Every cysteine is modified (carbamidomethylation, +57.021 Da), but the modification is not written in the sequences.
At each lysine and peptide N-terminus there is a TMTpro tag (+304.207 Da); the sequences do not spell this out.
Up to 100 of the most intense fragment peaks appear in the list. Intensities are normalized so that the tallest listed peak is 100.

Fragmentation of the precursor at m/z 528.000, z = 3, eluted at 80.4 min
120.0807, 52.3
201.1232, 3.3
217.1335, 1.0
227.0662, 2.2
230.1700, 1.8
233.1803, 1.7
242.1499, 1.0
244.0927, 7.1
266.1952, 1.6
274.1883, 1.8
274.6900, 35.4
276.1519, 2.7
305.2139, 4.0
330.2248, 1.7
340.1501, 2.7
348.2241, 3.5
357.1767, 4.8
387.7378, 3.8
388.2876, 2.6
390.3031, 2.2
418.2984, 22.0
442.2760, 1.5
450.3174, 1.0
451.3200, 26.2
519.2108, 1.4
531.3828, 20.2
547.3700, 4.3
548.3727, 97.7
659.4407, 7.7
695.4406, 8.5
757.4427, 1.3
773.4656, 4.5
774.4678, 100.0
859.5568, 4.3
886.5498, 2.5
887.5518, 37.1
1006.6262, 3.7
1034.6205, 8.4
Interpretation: LLQDLFPK
How sure: 99%
Could also be: none in contention
Molecular formula: C63[13C]14H126N12[15N]4O18; Bonds covered: 7 of 7; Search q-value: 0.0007; Neutral mass: 1580.978 Da
Fragment annotation:
Imm-F	120.0807
internal LQ	242.1499
internal QD	244.0927
y2^2	274.6900
tag ion	305.2139
y3^2	348.2241
internal LQD	357.1767
a1	390.3031
b1	418.2984
y1	451.3200
b2	531.3828
y2	548.3727
b3	659.4407
y3	695.4406
b4-NH3	757.4427
b4	774.4678
a5	859.5568
b5	887.5518
a6	1006.6262
b6	1034.6205

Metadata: Organism of origin: Mus musculus. The sample: extract: streptavidin-enriched biotinylated proteins; fraction: fraction 10. The digest was prepared with trypsin. Fragmentation | HCD.